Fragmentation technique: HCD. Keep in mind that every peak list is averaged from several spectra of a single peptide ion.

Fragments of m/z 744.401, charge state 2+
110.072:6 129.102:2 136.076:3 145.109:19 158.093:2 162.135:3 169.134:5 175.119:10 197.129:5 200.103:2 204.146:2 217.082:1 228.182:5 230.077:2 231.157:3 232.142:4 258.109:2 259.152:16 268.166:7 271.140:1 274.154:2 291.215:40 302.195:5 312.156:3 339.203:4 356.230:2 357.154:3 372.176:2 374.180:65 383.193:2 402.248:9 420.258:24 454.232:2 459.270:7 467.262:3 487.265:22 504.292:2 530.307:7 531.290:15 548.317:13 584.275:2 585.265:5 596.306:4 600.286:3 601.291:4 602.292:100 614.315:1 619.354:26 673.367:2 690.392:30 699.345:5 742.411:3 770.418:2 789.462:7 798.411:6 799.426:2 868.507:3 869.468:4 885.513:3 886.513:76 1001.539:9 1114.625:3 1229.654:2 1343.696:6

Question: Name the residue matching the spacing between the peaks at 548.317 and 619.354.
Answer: gap=71.037; residue=alanine (A); residue mass=71.037

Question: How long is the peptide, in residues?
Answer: It contains 11 residues.

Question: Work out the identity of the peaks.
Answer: y1 +K[+144.1021] at 291.215, y2 +E at 420.258, y3 +Q at 548.317, y4 +A at 619.354, y5 +A at 690.392, y6 +V at 789.462, y7 +P at 886.513, y8 +D at 1001.539, y9 +L at 1114.625, y10 +D at 1229.654, b1 +[+144.1021]-N at 259.152, b2 +D at 374.180, b3 +L at 487.265, b4 +D at 602.292, b5 +P at 699.345, b6 +V at 798.411, y2-H2O at 402.248, y3-H2O at 530.307, y3-NH3 at 531.290, y5-NH3 at 673.367, y7-H2O at 868.507, b2-NH3 at 357.154, b4-NH3 at 585.265, a1 at 231.157, a3 at 459.270, a6 at 770.418, internal PV-CO at 169.134, internal PV at 197.129, internal AQ at 200.103, internal QE at 258.109, internal PVA at 268.166, internal AAQ at 271.140, internal DPV at 312.156, internal PVAA at 339.203, internal DPVA at 383.193, internal PVAAQ at 467.262, internal PVAAQE at 596.306, tag ion at 145.109, b6 isotope at 799.426

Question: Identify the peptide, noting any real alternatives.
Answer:
#1 [+144.1021]-NDLDPVAAQEK[+144.1021] (0.99)

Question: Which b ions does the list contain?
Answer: b1, b2, b3, b4, b5 and b6.

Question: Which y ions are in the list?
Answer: y1, y2, y3, y4, y5, y6, y7, y8, y9 and y10.

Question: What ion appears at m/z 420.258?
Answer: m/z: 420.258 | Ion: y2 | Description: the last 2 residues (EK), charge 1+